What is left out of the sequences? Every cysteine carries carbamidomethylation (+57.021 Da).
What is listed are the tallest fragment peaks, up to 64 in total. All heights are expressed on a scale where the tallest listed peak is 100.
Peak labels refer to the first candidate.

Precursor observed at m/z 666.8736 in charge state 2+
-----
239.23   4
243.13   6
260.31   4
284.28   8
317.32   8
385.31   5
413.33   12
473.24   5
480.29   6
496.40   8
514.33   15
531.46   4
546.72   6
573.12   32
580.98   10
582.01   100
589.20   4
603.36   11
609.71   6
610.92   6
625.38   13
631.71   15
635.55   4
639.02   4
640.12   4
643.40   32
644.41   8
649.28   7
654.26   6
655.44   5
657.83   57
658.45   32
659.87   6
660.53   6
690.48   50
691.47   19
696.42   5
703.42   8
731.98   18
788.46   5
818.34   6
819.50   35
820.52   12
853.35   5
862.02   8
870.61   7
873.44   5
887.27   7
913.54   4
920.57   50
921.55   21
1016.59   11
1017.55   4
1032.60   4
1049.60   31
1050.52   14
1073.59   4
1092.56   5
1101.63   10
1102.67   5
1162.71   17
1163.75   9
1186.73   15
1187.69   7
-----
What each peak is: 260.31 y2, 317.32 y3, 480.29 y4, 690.48 y6, 819.50 y7, 920.57 y8, 1049.60 y9, 1162.71 y10, 582.01 y10++, 631.71 y11++, 284.28 b3, 413.33 b4, 514.33 b5, 643.40 b6, 1016.59 b9, 1073.59 b10, 1186.73 b11, 243.13 y2-NH3, 1032.60 y9-NH3, 496.40 b5-H2O, 625.38 b6-H2O, 385.31 a4, 657.83 prec-H2O++, 644.41 b6 13C, 691.47 y6 13C, 820.52 y7 13C, 921.55 y8 13C, 1017.55 b9 13C, 1050.52 y9 13C, 1163.75 y10 13C, 1187.69 b11 13C
What it could be:
1. AVLETEPLYGLK (0.99)
Modified residues: none
Chemical formula: C62H101N13O19
Backbone bonds with an ion: 10 of 11
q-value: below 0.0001

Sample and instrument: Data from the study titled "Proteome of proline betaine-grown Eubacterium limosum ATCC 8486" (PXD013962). Sample: Eubacterium limosum. The study asks which enzymes let the human gut acetogen Eubacterium limosum demethylate proline betaine to N-methyl proline. Cells grown on defined medium with proline betaine were profiled by proteomics, and the proteomes were compared with lactate-grown cells to find the proline betaine:tetrahydrofolate methyltransferase system. Conditions of this sample: strain: ATCC 8486; material: cells; medium: defined medium with 50 mM proline betaine; treatment: growth substrate proline betaine. Protein digestion was performed with trypsin. Instrument = Orbitrap Fusion. Low-resolution MS/MS; allow 0.5 m/z on fragment masses.